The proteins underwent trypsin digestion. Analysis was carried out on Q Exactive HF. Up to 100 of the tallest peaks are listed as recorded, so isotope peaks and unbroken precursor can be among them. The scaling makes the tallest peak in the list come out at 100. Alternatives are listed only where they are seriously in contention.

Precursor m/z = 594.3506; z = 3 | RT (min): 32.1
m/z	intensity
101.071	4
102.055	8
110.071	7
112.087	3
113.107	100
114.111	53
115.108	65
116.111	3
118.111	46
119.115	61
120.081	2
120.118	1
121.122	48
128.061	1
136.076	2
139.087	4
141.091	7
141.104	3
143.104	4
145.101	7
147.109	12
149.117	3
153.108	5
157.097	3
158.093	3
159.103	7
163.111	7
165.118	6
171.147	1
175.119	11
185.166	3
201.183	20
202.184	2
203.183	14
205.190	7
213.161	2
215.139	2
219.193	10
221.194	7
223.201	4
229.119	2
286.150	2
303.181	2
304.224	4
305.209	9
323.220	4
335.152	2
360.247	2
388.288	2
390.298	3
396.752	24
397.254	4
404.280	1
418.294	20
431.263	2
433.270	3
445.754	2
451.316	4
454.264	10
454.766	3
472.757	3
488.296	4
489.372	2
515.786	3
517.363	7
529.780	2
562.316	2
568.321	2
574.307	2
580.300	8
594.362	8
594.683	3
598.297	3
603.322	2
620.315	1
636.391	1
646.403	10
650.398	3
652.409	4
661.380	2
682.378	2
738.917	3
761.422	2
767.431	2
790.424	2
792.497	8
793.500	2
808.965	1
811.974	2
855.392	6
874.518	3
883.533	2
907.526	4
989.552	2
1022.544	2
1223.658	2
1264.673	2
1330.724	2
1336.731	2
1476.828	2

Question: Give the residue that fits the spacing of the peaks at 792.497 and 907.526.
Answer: Spacing 115.029 -> asparagine (N) with deamidation, residue mass 115.027.

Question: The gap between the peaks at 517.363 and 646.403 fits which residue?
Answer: Measured gap 129.040 versus residue mass 129.043: a match to glutamate (E).

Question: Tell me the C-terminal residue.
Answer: That is arginine (R).

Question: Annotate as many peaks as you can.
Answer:
mz,ion
175.12,y1
303.18,y2
792.50,y4
396.75,y4++
907.53,y5
454.26,y5++
1022.54,y6
568.32,y7++
1264.67,y8
682.38,y9++
418.29,b1
517.36,b2
646.40,b3
874.52,b5
989.55,b6
158.09,y1-NH3
286.15,y2-NH3
445.75,y5-NH3++
390.30,a1
489.37,a2
101.07,imm(Q)
102.06,imm(E)
112.09,imm(R-NH3)
113.11,reporter ion
114.11,reporter ion
115.11,reporter ion
116.11,reporter ion
118.11,reporter ion
119.12,reporter ion
120.12,reporter ion
121.12,reporter ion
397.25,y4++ iso1
454.77,y5++ iso1
793.50,y4 iso1

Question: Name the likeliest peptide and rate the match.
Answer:
* [iTRAQ8plex]-LVEIDN[Deamidated]GK[iTRAQ8plex]QR [confident, 99%]